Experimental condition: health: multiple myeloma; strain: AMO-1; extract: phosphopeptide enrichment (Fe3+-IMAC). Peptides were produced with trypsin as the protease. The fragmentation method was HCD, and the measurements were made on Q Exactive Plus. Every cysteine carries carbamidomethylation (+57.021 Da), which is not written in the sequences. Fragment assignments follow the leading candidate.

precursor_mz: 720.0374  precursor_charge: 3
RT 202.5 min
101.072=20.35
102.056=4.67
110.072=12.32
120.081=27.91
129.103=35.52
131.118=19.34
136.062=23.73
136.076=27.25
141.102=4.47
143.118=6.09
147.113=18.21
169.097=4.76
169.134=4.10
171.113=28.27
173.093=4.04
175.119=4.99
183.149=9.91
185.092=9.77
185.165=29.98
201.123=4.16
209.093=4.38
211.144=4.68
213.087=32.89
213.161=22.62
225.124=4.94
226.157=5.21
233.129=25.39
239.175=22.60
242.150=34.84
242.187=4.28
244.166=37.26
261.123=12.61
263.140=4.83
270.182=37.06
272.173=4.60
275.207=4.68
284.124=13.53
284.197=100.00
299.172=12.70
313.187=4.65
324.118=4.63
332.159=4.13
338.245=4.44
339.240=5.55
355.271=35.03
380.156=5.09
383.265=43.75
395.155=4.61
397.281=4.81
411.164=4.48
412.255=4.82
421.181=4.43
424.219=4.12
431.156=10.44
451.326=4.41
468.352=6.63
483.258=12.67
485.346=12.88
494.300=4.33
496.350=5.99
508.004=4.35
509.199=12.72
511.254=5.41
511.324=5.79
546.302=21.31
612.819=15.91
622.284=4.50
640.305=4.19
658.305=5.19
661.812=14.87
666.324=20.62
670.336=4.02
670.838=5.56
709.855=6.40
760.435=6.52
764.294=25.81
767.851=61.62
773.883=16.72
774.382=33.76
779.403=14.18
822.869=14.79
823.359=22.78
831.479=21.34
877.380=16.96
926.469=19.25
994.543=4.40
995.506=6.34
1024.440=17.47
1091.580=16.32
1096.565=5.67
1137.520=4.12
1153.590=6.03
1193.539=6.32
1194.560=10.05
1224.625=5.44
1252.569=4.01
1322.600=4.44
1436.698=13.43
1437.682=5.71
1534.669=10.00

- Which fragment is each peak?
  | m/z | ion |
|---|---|
| 101.072 | imm. Q |
| 102.056 | imm. E |
| 110.072 | imm. H |
| 120.081 | imm. F |
| 129.103 | y_1-H2O |
| 143.118 | a_2 |
| 147.113 | y_1 |
| 171.113 | b_2 |
| 185.092 | internal-PD-CO |
| 185.165 | internal-LV-CO |
| 201.123 | internal-LS |
| 213.087 | internal-PD |
| 213.161 | internal-LV |
| 226.157 | y_2-H2O |
| 242.150 | internal-LQ |
| 244.166 | y_2 |
| 270.182 | internal-GLV |
| 284.124 | internal-PDA |
| 284.197 | b_3 |
| 299.172 | internal-AGGL |
| 313.187 | y_3-H3PO4 |
| 355.271 | a_4 |
| 383.265 | b_4 |
| 411.164 | y_3 |
| 468.352 | a_5 |
| 496.350 | b_5 |
| 511.254 | internal-PDAGGL |
| 612.819 | y_12-H3PO4(2+) |
| 661.812 | y_12(2+) |
| 666.324 | y_6-H3PO4 |
| 670.336 | y_13-H3PO4(2+) |
| 670.838 | y_13-H3PO4(2+) iso1 |
| 764.294 | y_6 |
| 767.851 | y_14(2+) |
| 779.403 | y_7-H3PO4 |
| 822.869 | y_15-H2O(2+) |
| 823.359 | y_15-NH3(2+) |
| 877.380 | y_7 |
| 926.469 | y_8-H3PO4 |
| 1153.590 | y_11-H3PO4 |
| 1194.560 | y_10 |

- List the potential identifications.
  LGLVLQPDAGGLFLSHES[Phospho]PK
Reliability: 0.99

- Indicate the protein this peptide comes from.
  Zinc finger protein 40 (HIVEP1, P15822), residues 462 to 481.

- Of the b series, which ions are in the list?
  b2, b3, b4 and b5.

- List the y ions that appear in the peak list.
  y1, y2, y3, y6, y7, y10, y12 and y14.